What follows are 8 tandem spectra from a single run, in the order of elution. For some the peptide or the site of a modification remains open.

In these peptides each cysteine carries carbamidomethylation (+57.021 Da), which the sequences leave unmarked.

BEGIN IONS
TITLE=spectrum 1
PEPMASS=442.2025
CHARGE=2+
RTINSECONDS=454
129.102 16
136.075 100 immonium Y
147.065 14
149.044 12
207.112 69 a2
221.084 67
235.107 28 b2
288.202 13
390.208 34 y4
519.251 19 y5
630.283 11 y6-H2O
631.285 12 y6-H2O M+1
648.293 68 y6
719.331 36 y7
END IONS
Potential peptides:
* YAEESGAR picked at isotope +1 [99%]
Monoisotopic mass: 881.3879 Da | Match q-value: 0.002 | Residues whose order the peaks leave open: S5-R8

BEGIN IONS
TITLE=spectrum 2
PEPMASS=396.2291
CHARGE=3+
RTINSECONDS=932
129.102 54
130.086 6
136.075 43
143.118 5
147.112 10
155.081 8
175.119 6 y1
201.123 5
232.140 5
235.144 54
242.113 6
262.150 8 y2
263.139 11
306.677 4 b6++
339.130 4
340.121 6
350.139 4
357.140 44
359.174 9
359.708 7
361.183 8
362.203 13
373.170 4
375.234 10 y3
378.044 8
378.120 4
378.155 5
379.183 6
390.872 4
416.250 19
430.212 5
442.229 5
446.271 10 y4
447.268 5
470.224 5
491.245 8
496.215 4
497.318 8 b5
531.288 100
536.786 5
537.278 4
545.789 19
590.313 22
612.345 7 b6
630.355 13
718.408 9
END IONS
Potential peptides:
* VRAGLDQAISR picked at isotope +1 [90%]
Monoisotopic mass: 1184.6626 Da | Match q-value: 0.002 | Residues whose order the peaks leave open: V1-L5

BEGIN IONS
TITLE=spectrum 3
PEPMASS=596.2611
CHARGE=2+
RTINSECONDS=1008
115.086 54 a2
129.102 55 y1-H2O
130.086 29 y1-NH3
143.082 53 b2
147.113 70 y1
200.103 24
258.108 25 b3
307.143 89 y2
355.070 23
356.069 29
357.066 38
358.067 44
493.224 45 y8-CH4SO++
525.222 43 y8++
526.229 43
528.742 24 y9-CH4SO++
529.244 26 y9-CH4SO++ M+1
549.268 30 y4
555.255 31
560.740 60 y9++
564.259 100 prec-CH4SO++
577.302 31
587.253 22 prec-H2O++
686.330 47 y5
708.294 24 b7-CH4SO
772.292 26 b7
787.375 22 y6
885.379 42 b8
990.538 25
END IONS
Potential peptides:
* AADM[Oxidation]THEICK [99%]
Monoisotopic mass: 1190.5060 Da | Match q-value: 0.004 | Residues whose order the peaks leave open: none

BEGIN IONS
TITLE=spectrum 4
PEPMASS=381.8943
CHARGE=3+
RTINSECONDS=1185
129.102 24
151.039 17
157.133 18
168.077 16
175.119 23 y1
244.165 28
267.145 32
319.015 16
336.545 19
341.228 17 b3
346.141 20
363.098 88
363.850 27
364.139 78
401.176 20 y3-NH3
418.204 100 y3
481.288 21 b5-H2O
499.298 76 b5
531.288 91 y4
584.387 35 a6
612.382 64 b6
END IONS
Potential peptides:
* RALASIIQDR picked at isotope +1 [99%]
Monoisotopic mass: 1141.6568 Da | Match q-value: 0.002 | Residues whose order the peaks leave open: R1-L3, A4-S5, Q8-D9

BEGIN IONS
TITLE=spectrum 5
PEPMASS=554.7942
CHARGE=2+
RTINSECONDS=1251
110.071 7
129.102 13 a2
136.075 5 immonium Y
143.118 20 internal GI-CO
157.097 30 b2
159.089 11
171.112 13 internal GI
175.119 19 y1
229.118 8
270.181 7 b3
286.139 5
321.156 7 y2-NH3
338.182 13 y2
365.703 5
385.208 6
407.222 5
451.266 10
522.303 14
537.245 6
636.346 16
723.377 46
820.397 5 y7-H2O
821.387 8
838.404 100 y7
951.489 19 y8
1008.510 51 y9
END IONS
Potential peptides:
* VGIVSNAEYR picked at isotope +1 [90%]
* VGLGNEYLSR picked at isotope +1 [10%]
Different peptides fit this precursor.
Monoisotopic mass: 1106.5720 Da | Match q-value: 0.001 | Residues whose order the peaks leave open: V4-E8

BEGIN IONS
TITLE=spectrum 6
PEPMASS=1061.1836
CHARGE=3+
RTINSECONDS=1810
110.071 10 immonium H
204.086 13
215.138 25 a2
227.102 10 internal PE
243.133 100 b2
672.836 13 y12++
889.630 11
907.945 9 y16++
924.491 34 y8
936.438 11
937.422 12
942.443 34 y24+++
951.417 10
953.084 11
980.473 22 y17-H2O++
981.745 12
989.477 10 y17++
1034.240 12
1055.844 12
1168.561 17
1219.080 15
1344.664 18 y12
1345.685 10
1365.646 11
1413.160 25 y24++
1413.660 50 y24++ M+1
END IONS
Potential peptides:
* IELPEYTDEIYHGYLPDAHPGLVYGYR picked at isotope +1 [60%]

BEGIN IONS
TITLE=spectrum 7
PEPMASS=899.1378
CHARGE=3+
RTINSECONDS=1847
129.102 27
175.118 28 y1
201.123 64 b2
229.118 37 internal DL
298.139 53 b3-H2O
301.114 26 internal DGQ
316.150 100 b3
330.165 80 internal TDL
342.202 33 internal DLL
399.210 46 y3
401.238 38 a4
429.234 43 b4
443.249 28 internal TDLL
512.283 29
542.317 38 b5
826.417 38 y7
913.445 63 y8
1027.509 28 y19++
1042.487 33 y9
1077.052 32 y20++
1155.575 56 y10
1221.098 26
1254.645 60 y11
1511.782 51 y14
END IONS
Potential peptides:
* VTDLLVEDGQLTGVVLESGEQLHSR picked at isotope +1 [50%]
* VTDLLVDGEQLTGVVLESGEQLHSR picked at isotope +1 [45%]
Different peptides fit this precursor.

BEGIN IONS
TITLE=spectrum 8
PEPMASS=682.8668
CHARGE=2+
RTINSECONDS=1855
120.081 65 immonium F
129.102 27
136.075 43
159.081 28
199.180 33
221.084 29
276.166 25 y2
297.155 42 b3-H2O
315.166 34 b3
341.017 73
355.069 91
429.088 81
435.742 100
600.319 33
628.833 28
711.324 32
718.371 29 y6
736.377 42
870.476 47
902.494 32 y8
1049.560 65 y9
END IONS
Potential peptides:
* NSIFALDVIDTR picked at isotope +1 [90%]
Monoisotopic mass: 1362.7143 Da | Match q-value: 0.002 | Residues whose order the peaks leave open: N1-I3, A5-L6, D7-D10, T11-R12

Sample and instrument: Recorded for this sample: material: biological traces on historical clothing; extract: SDS-PAGE single band, trypsin digest. Digestion was done with trypsin. Mass spectrometer used: Orbitrap Astral.